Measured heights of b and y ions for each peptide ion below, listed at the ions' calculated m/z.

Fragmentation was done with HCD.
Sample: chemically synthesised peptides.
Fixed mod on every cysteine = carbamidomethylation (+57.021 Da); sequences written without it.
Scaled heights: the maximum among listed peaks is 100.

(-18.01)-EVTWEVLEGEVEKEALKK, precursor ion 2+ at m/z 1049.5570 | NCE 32
147.113  11 "y1" | 275.208  21 "y2" | 312.155  12 "b3" | 388.292  7 "y3" | 459.329  12 "y4" | 498.235  80 "b4" | 588.372  12 "y5" | 627.277  100 "b5" | 630.346  4 "y11 2+" | 686.888  15 "y12 2+"
716.466  16 "y6" | 726.346  49 "b6" | 736.422  16 "y13 2+" | 800.943  6 "y14 2+" | 839.430  15 "b7" | 845.509  17 "y7" | 893.983  14 "y15 2+" | 944.578  21 "y8" | 968.472  6 "b8" | 1073.620  8 "y9"
1130.642  70 "y10" | 1259.684  63 "y11" | 1372.768  85 "y12" | 1471.837  33 "y13" | 1600.879  19 "y14" | 1639.785  5 "b14" | 1710.822  8 "b15" | 1823.906  4 "b16"

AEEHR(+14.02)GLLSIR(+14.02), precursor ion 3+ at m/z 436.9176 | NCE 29
189.135  20 "y1" | 201.087  20 "b2" | 251.671  1 "y4 2+" | 302.219  8 "y2" | 347.667  5 "b6 2+" | 389.251  23 "y3" | 404.209  9 "b7 2+" | 421.782  12 "y7 2+" | 460.751  2 "b8 2+" | 490.312  55 "y8 2+"
502.335  17 "y4" | 554.833  100 "y9 2+" | 560.809  3 "b10 2+" | 615.419  1 "y5" | 619.354  52 "y10 2+" | 672.440  10 "y6" | 694.327  1 "b6" | 807.411  1 "b7"

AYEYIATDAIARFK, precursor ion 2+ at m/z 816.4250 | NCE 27
235.108  45 "b2" | 364.150  55 "b3" | 521.319  18 "y4" | 527.214  45 "b4" | 553.322  18 "y10 2+" | 634.854  36 "y11 2+" | 640.298  18 "b5" | 699.375  36 "y12 2+" | 705.441  27 "y6" | 711.335  9 "b6"
780.906  9 "y13 2+" | 820.468  18 "y7" | 921.515  55 "y8" | 992.552  100 "y9" | 1105.636  45 "y10" | 1268.700  27 "y11" | 1397.742  9 "y12"

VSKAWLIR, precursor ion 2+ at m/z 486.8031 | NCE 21
175.119  16 "y1" | 187.108  13 "b2" | 288.203  8 "y2" | 315.203  15 "b3" | 386.240  23 "b4" | 393.753  100 "y6 2+" | 401.287  16 "y3" | 437.269  90 "y7 2+" | 572.319  5 "b5" | 587.366  56 "y4"
658.404  97 "y5" | 685.403  4 "b6" | 786.498  28 "y6" | 798.487  8 "b7" | 873.531  15 "y7"

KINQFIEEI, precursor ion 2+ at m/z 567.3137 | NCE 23
132.102  52 "y1" | 242.186  3 "b2" | 261.145  21 "y2" | 316.182  5 "b5 2+" | 356.229  3 "b3" | 372.724  7 "b6 2+" | 390.187  21 "y3" | 437.245  12 "b7 2+" | 484.288  8 "b4" | 501.766  13 "b8 2+"
503.271  9 "y4" | 631.356  25 "b5" | 650.340  4 "y5" | 744.440  80 "b6" | 778.398  2 "y6" | 873.483  98 "b7" | 892.441  2 "y7" | 1002.525  100 "b8"

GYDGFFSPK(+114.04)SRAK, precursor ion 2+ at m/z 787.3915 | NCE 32
147.113  4 "y1" | 221.092  13 "b2" | 336.119  14 "b3" | 374.251  3 "y3" | 393.140  8 "b4" | 400.741  16 "y6 2+" | 444.257  10 "y7 2+" | 461.283  9 "y4" | 517.791  9 "y8 2+" | 540.209  8 "b5"
591.325  6 "y9 2+" | 619.836  22 "y10 2+" | 677.349  20 "y11 2+" | 703.421  5 "y5" | 758.881  5 "y12 2+" | 800.474  99 "y6" | 887.506  100 "y7" | 1034.574  93 "y8" | 1181.643  12 "y9" | 1238.664  18 "y10"
1353.691  17 "y11"